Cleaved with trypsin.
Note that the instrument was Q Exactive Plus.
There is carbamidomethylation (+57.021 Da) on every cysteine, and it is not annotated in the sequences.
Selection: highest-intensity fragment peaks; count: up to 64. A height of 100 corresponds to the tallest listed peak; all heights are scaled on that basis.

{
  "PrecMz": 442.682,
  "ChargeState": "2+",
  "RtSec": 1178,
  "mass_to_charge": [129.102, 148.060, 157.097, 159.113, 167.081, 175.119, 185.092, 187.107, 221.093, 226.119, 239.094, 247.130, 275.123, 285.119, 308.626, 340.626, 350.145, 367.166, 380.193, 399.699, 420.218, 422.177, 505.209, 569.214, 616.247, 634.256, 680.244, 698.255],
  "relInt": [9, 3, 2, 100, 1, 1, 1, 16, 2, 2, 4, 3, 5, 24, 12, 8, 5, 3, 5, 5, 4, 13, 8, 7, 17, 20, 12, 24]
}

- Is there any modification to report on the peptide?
  Yes. Mods: oxidation on M4.

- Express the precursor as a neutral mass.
  That works out to 883.349 Da: (m/z − 1.00728) × 2.

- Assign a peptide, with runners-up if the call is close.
  SVEM[+15.9949]HHE (prob. 0.99)

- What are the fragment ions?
  148.060 [y1] | 285.119 [y2] | 422.177 [y3] | 569.214 [y4] | 698.255 [y5] | 187.107 [b2] | 634.256 [y5-CH4SO] | 680.244 [y5-H2O] | 340.626 [y5-H2O 2+] | 159.113 [a2] | 247.130 [int(HH-CO)] | 275.123 [int(HH)]